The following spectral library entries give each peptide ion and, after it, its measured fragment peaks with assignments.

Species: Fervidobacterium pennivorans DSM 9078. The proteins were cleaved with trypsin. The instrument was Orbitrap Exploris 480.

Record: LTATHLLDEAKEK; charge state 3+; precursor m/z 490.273
120.0806 31
125.1074 10
129.1022 100 y1-H2O
130.0862 32 y1-NH3
133.0428 6
136.0757 25
142.1226 36
143.0816 11
145.0967 14 int TA-CO
147.1126 52 y1
152.1069 17
169.1336 11
171.0767 11
173.0914 15 int TA
175.1184 17
183.1490 15
185.1641 9
187.1438 57 a2
188.1033 15
197.1284 11 b2-H2O
200.1390 8 int AK
201.1232 7
203.1202 13
211.1446 6
215.1386 28 b2
216.0982 10
219.1124 7
219.1487 6
223.1552 9 int HL-CO
226.5527 98
239.1134 18 int TH
240.1340 10
244.0949 5
251.1510 11 int HL
258.0909 6
258.1441 23 y2-H2O
262.1192 5
276.1547 26 y2
283.1115 8
292.1389 8 int ATH-H2O
294.1818 13
310.1489 17 int ATH
310.1797 14 b6-H2O++
352.1971 10 int THL
361.1931 5
383.2054 6
393.1862 9
404.2512 12 y3
411.1992 17 int TATH
419.9942 6
421.1837 5
423.2328 13 int ATHL
429.1967 5 int LDEA
458.2473 10
458.7318 24
464.2891 15
465.2867 5
475.2874 18 y4
481.2579 5
496.2864 10 a5
506.2693 8 b5-H2O
508.2188 6
524.2816 20 b5
531.2715 23
532.7866 5 y9-H2O++
541.7944 54 y9++
564.3043 6
577.3685 9
583.3134 6 y10-H2O++
592.3201 28 y10++
604.3280 21 y5
605.3196 10
607.2853 7
610.3228 6
618.8293 5 y11-H2O++
619.3404 9
627.8365 36 y11++
637.3645 13 b6
642.3054 9
651.3400 8
669.3598 16 y12-H2O++
678.3623 65 y12++
683.3523 10
686.3296 11
719.3526 36 y6
734.3855 6
750.3801 17
752.3957 9
763.4369 27
780.3872 8
799.4078 6
832.4399 69 y7
843.3994 16
851.4286 5
864.4657 6
874.4547 5
881.4369 7
945.5240 53 y8
952.4736 10
1082.5865 14 y9
Match confidence: 0.99

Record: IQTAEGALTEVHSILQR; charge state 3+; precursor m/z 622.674
120.0808 46
129.1023 31
131.0947 7
131.1182 22
133.0602 8
136.0757 25
143.1177 10
145.0963 13
147.1127 10
157.1339 7
169.1332 8
173.0922 13
175.1191 31 y1
178.0529 8
183.1497 20
189.0873 7
191.1182 6
197.1278 8
199.1806 69
201.1235 14
205.6575 6
211.1443 15
215.1379 7
225.1245 16 b2-NH3
226.5526 100
227.1755 20
229.1549 12
242.1492 36 b2
243.1337 7
258.1085 9 int AEG
298.1779 9
315.2002 8 a3
323.1103 25
325.1867 9 b3-H2O
344.1992 7
366.1775 14 int EVH
384.2012 6
416.2593 8 y3
422.2660 11
460.2508 15
541.7986 14 y9++
573.2974 8
575.2769 8
598.3526 7 y10++
616.3788 16 y5
626.3305 9
662.3781 15 y12++
662.8705 15
701.3528 21
718.3734 8 y13-NH3++
726.8915 15 y13++
739.4089 8
753.4393 34 y6
762.4066 7 y14++
771.3854 15
772.3887 20
773.3762 18
805.3800 7
812.9434 9 y15++
837.3473 14
852.5034 16 y7
869.4434 9
901.4266 10
902.4302 15
981.5491 19 y8
1015.4659 11
1016.4610 47
1017.4612 74
1068.5397 22
1082.5924 31 y9
1130.5548 9
1132.5336 18
1195.6787 12 y10
1323.7272 12 y12
Match confidence: 0.99

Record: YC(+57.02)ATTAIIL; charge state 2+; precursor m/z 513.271
120.0806 23
128.1070 8
129.1019 15
132.1017 16 y1
133.0419 5 imm(C(cam))
136.0756 26 imm(Y)
143.0800 4
143.1182 6
145.3902 4
147.1129 6
155.0821 5
159.0909 7
159.1122 6
173.1275 20
175.1192 5
181.0982 6
183.1496 7
197.1289 5
199.1805 8
201.1223 11
211.1813 5
226.5417 100
226.5735 25
227.1748 7 y2-H2O
229.1545 10
230.0954 8
245.1853 20 y2
256.1297 8
258.0899 16
299.2998 4
315.1129 15
324.0992 5 b2
334.1259 4
395.1384 6 b3
398.1523 8
414.2018 4
416.1559 4
466.1663 4
478.1747 8 b4-H2O
487.1951 6
491.2457 4
495.2006 12
496.1950 6
579.2218 6 b5-H2O
632.2473 11
640.2798 6
650.2518 12
668.2690 11 b6
745.3322 5
763.3453 4 b7-H2O
771.4591 5
823.4250 4
Match confidence: 0.99

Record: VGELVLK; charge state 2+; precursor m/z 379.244
120.0808 100
127.0868 3
129.0658 3
129.1022 92 a2
130.0653 5
130.0862 25 y1-NH3
132.0806 4
136.0756 21
141.1021 6
143.0944 3
143.1178 4
147.0770 4
147.1127 39 y1
157.0969 13 b2
157.1334 23
158.0917 3
159.0766 3
159.0923 5
169.0975 3
170.0597 7
173.1288 5
175.1189 20
183.1124 4
185.1286 11
185.1642 7
186.1234 7
187.0710 9
199.0705 4
199.1801 12
201.1230 12
204.1344 4
213.1592 5
215.1386 3
216.0978 8
217.1336 6
218.1502 5
226.0822 3
226.1194 3
226.1557 5
226.5432 6
227.1760 6
233.1331 3
233.1657 5
235.1451 3
242.1863 6 y2-H2O
243.1335 5
244.0950 4
244.1655 17
251.1509 4
260.1967 25 y2
262.1198 3
286.1409 4 b3
288.2040 6
300.1553 33 int GEL
304.1623 6
342.2020 4 int ELV
347.2040 10
359.2643 9 y3
366.2061 4
371.2319 6 a4
385.2114 4
399.2237 19 b4
401.2872 13
416.2167 4
428.2554 3
444.2600 3
460.2877 18
472.2626 3
472.3528 9 y4
478.7295 7
486.2667 3
498.3418 3
500.2413 6
501.2018 11
503.2961 3
512.3089 3
514.3724 10
516.2378 4
535.2716 6
543.2936 3
545.3116 3
555.2850 3
559.2812 10
571.2850 5
573.3792 19
590.3305 3
591.2894 7
601.3902 8 y5
614.2953 7
616.3077 6
619.2854 6
621.4117 3
632.3360 22
642.3196 12
644.3773 4
645.3953 4
658.4134 59 y6
660.3197 13
672.3724 3
685.3287 4
Match confidence: 0.99

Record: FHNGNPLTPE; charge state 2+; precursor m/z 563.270
120.0807 6 imm(F)
127.0865 2
129.1021 10
130.0861 2
136.0756 3
143.1177 5
147.1126 4
148.0605 2 y1
154.0974 7
155.0813 7
158.0923 2
166.0621 2
169.1340 2
171.1129 2
172.1075 4
175.1188 15
182.0922 3
183.0762 3
183.1487 2
197.1280 3
199.1075 3
200.1028 4
215.1390 5
226.5432 3
227.1022 2 y2-H2O
243.1337 4
244.1341 2
245.1130 100 y2
252.1086 1
257.1406 3 a2
268.1083 2
285.1342 12 b2
287.1365 1
294.1820 2 int PLT-H2O
301.1866 2
304.1629 1
312.1919 2 int PLT
327.1704 1
327.6682 2
334.1508 3 b6++
337.1217 2
346.1607 6 y3
354.1395 4
369.1998 2
399.1754 4 b3
403.2307 3
423.1720 4 int HNGN
427.6910 2
441.2294 5 y4-H2O
456.1990 2 b4
470.2366 2
477.2416 6
484.2322 2
484.7274 1
496.7468 1
501.2369 1
505.7553 1
514.2659 2
516.2684 3
525.2205 3
531.2867 5
538.2813 2 y5-H2O
542.2469 2 a5
545.2753 1
553.2109 4 b5-NH3
556.6199 9
556.9538 9
557.2885 4
569.2854 2
570.2404 18 b5
602.3248 19
633.3127 2
653.3283 3
654.3289 5
657.8586 15
667.2898 2 b6
671.2811 1
701.3939 6
731.3660 2
735.3654 2
743.8843 8
752.3893 2
763.3530 2 b7-NH3
779.3983 5
780.3839 6 b7
809.4171 2
810.4210 3
814.4811 1
836.4016 2
837.3930 3
846.3944 2
853.4310 2
855.3578 11
863.4146 7 b8-H2O
880.4518 2
881.4423 11
940.4471 5
953.4714 3
968.4412 6
1010.4950 2
Match confidence: 0.99